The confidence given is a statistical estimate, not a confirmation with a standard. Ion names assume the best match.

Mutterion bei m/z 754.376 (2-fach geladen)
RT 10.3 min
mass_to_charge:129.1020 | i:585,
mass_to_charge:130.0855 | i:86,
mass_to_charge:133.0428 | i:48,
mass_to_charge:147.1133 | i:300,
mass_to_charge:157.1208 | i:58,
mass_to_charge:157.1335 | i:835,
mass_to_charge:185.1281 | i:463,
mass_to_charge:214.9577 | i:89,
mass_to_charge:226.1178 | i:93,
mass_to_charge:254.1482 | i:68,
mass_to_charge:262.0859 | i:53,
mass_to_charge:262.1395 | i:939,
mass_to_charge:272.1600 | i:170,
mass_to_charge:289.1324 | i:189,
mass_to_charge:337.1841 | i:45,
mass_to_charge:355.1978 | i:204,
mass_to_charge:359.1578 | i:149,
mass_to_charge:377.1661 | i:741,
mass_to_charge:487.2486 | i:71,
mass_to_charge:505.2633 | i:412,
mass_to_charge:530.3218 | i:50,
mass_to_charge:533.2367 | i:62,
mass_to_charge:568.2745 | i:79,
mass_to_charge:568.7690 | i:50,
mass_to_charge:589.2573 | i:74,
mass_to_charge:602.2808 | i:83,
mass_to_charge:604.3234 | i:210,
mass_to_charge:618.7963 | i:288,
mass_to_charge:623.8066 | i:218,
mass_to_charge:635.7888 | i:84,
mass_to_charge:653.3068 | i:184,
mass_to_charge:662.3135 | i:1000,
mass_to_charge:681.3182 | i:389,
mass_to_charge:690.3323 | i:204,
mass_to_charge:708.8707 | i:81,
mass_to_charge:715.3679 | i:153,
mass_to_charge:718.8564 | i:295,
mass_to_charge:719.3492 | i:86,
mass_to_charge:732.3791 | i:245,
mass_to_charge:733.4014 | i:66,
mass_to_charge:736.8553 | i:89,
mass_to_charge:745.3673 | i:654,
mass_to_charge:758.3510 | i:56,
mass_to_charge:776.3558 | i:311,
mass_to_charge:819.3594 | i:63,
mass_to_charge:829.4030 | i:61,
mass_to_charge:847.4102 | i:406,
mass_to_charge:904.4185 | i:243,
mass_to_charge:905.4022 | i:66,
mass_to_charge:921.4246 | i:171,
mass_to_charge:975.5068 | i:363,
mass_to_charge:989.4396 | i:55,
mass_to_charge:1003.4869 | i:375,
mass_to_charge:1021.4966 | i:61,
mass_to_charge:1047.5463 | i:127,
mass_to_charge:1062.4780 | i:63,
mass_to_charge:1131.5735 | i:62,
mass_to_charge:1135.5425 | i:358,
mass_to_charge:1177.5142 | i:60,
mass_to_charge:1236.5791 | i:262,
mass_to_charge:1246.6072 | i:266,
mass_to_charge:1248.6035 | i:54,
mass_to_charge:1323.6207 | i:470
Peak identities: y1+ (147.1133), y2+ (262.1395), y3+ (377.1661), y4+ (505.2633), y5+ (604.3234), y6+ (732.3791), y7+ (847.4102), y8+ (975.5068), y9+ (1135.5425), y9++ (568.2745), y10+ (1236.5791), y10++ (618.7963), y11+ (1323.6207), y11++ (662.3135), y12++ (718.8564), b2+ (185.1281), b3+ (272.1600), b5+ (533.2367), b7+ (776.3558), b8+ (904.4185), b9+ (1003.4869), b10+ (1131.5735), b11+ (1246.6072), b11++ (623.8066), b12++ (681.3182), y1-H2O+ (129.1020), y1-NH3+ (130.0855), y3-H2O+ (359.1578), y4-H2O+ (487.2486), y6-NH3+ (715.3679), y7-H2O+ (829.4030), y11-H2O++ (653.3068), b3-H2O+ (254.1482), b4-H2O+ (355.1978), b7-H2O+ (758.3510), a2+ (157.1335), prec-H2O++ (745.3673), int(TC[+57.0215]) (262.0859), int(C[+57.0215]K) (289.1324), imm(C(cam)) (133.0428)
Interpretation: ALSTC[+57.0215]KDQVKDDK
Conf.: 99%
Chemical formula: C61H106N18O24S
Share of listed intensity explained: 87%
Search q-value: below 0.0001
Organism: Nasonia vitripennis
Residues whose order the peaks leave open: none

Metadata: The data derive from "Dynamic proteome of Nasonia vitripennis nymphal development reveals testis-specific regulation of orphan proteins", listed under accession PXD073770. Sample species: Nasonia vitripennis. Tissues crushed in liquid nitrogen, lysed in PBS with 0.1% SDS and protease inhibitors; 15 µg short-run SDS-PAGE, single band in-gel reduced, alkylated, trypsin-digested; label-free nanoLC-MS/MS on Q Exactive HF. Proteins were digested with trypsin. Instrument = Q Exactive HF.